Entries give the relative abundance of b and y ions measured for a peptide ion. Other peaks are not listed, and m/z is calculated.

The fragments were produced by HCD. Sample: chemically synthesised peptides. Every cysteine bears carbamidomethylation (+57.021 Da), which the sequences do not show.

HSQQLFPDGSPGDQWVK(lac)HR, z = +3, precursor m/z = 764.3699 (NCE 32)
-----
'175.119': 7476 = y1
'225.098': 3372 = b2
'256.651': 793 = y3++
'297.653': 1449 = b5++
'306.185': 1078 = y4++
'312.178': 3933 = y2
'371.188': 2218 = b6++
'399.224': 1516 = y5++
'477.227': 277 = b8++
'481.215': 3628 = b4
'505.738': 804 = b9++
'512.294': 4446 = y3
'520.767': 256 = y7++
'549.278': 1400 = y8++
'594.299': 6885 = b5
'597.804': 7466 = y9++
'611.362': 3406 = y4
'641.320': 2891 = y10++
'669.831': 1809 = y11++
'683.805': 1058 = b13++
'727.345': 898 = y12++
'741.368': 10000 = b6
'775.871': 1332 = y13++
'797.442': 1400 = y5
'925.500': 2520 = y6
'953.448': 719 = b8
'990.466': 317 = b17++
'1010.469': 719 = b9
'1040.527': 655 = y7
'1077.522': 2023 = y18++
'1097.501': 9326 = b10
'1194.601': 6479 = y9
'1338.655': 1599 = y11
'1366.602': 747 = b13
'1453.682': 317 = y12
'1550.735': 1786 = y13
'1779.808': 145 = b16
-----

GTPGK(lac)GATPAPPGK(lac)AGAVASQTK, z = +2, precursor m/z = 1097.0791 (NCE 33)
-----
'248.160': 358 = y2
'376.219': 200 = y3
'463.251': 983 = y4
'513.267': 462 = b5
'534.288': 1034 = y5
'570.288': 213 = b6
'633.357': 495 = y6
'641.325': 328 = b7
'642.351': 1593 = y13++
'742.373': 486 = b8
'761.415': 941 = y8
'776.920': 230 = y16++
'832.452': 887 = y9
'910.463': 301 = b10
'1018.045': 1832 = y21++
'1032.568': 559 = y10
'1089.590': 870 = y11
'1186.643': 1829 = y12
'1283.695': 10000 = y13
'1354.733': 625 = y14
'1451.785': 5195 = y15
'1552.833': 1166 = y16
'1623.870': 300 = y17
'1680.891': 945 = y18
-----

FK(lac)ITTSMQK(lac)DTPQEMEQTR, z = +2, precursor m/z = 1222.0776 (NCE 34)
-----
'175.119': 6006 = y1
'348.192': 10000 = b2
'404.225': 1570 = y3
'461.276': 2803 = b3
'664.308': 2068 = y5
'793.351': 2440 = y6
'1018.462': 8428 = y8
'1119.510': 5073 = y9
'1234.537': 3345 = y10
-----

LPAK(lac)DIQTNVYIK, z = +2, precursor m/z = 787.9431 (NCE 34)
-----
'147.113': 5249 = y1
'211.144': 4417 = b2
'260.197': 4128 = y2
'282.181': 2111 = b3
'369.213': 6543 = y6++
'419.737': 880 = b7++
'423.260': 5620 = y3
'470.261': 695 = b8++
'482.297': 2300 = b4
'522.329': 1009 = y4
'576.817': 1571 = b10++
'597.324': 4653 = b5
'636.372': 1067 = y5
'647.356': 843 = y10++
'710.408': 1857 = b6
'731.401': 10000 = y12++
'737.419': 3501 = y6
'838.467': 2581 = b7
'865.478': 4702 = y7
'939.515': 1337 = b8
'978.562': 4170 = y8
'1053.557': 3569 = b9
'1093.589': 8218 = y9
'1152.626': 2959 = b10
'1293.705': 5649 = y10
'1315.689': 1049 = b11
'1364.742': 5610 = y11
'1461.795': 1032 = y12
-----

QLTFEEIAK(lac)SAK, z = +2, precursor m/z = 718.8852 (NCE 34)
-----
'147.113': 2771 = y1
'218.150': 2180 = y2
'242.150': 4255 = b2
'305.182': 5493 = y3
'343.198': 1836 = b3
'505.298': 4634 = y4
'547.790': 353 = y9++
'576.335': 7227 = y5
'689.419': 4707 = y6
'748.351': 1703 = b6
'818.462': 7446 = y7
'947.504': 8931 = y8
'1094.573': 6484 = y9
'1195.620': 10000 = y10
'1308.705': 750 = y11
-----

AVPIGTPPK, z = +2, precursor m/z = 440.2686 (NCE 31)
-----
'147.113': 885 = y1
'171.113': 1581 = b2
'244.166': 825 = y2
'341.218': 4268 = y3
'355.216': 10000 = y7++
'381.250': 7 = b4
'438.271': 58 = b5
'442.266': 198 = y4
'499.287': 3430 = y5
'612.372': 1732 = y6
'709.424': 3406 = y7
-----

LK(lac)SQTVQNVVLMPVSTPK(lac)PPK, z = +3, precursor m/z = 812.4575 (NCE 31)
-----
'147.113': 2837 = y1
'171.113': 385 = y3++
'244.166': 3796 = y2
'314.207': 2472 = b2
'315.676': 267 = b5++
'341.218': 9019 = y3
'365.211': 457 = b6++
'401.239': 256 = b3
'429.240': 2244 = b7++
'486.261': 5249 = b8++
'511.798': 1676 = y9++
'535.796': 7744 = b9++
'541.334': 796 = y4
'630.346': 558 = b5
'638.387': 1267 = y5
'729.414': 1503 = b6
'739.435': 981 = y6
'805.453': 770 = b14++
'826.467': 388 = y7
'971.516': 2339 = b8
'1022.588': 10000 = y9
'1070.584': 1459 = b9
'1153.629': 2046 = y10
'1169.652': 865 = b10
'1266.713': 184 = y11
'1282.737': 73 = b11
'1365.781': 911 = y12
-----